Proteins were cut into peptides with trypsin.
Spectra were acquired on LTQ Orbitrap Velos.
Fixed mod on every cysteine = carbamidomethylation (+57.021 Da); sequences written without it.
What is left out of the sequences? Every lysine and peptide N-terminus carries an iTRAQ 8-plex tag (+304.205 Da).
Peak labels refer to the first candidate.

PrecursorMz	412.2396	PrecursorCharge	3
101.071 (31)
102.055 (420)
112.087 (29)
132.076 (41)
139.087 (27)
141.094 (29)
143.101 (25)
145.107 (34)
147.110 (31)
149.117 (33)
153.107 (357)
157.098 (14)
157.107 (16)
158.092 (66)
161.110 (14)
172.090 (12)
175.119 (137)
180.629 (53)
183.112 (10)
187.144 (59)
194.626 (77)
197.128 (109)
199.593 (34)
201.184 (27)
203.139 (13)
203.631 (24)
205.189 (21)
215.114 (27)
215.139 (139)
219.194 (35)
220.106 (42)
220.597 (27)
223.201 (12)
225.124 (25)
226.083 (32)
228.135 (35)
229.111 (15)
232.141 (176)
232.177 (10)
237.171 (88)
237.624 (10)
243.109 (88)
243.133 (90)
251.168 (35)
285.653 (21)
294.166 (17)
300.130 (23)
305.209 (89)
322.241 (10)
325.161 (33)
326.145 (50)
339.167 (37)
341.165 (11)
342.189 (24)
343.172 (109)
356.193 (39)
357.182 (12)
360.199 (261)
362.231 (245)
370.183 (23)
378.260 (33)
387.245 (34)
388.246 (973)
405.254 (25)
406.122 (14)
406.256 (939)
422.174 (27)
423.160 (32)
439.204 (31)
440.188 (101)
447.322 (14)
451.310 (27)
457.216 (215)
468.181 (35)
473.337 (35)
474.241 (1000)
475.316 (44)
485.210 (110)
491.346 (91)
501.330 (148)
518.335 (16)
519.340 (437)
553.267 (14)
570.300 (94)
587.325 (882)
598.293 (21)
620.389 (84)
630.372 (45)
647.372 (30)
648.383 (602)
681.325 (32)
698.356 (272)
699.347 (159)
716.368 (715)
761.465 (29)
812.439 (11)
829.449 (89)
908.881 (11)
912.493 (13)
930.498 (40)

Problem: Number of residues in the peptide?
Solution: 8 residues.

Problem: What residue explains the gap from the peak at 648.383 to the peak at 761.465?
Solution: Peak-to-peak difference 113.082; matches leucine or isoleucine (L/I), residue mass 113.084.

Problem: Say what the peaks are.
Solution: 175.119 -> y1, 232.141 -> y2, 360.199 -> y3, 474.241 -> y4, 237.624 -> y4^2, 587.325 -> y5, 294.166 -> y5^2, 716.368 -> y6, 829.449 -> y7, 406.256 -> b1, 519.340 -> b2, 648.383 -> b3, 761.465 -> b4, 157.107 -> y1-H2O, 158.092 -> y1-NH3, 215.114 -> y2-NH3, 342.189 -> y3-H2O, 343.172 -> y3-NH3, 172.090 -> y3-NH3^2, 457.216 -> y4-NH3, 229.111 -> y4-NH3^2, 570.300 -> y5-NH3, 285.653 -> y5-NH3^2, 698.356 -> y6-H2O, 699.347 -> y6-NH3, 501.330 -> b2-H2O, 630.372 -> b3-H2O, 378.260 -> a1, 491.346 -> a2, 620.389 -> a3, 215.139 -> IE-CO internal, 225.124 -> IE-H2O internal, 228.135 -> LN internal, 243.109 -> NQ internal, 243.133 -> IE internal, 300.130 -> NQG internal, 356.193 -> LNQ internal, 101.071 -> imm. Q, 102.055 -> imm. E, 112.087 -> imm. R-NH3

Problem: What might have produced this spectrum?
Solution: TIELNQGR
Confidence in the match: 99%

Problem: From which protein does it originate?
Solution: Protein fucoxanthin chlorophyll a/c protein (Lhcf9, B7G955), residues 168 to 175.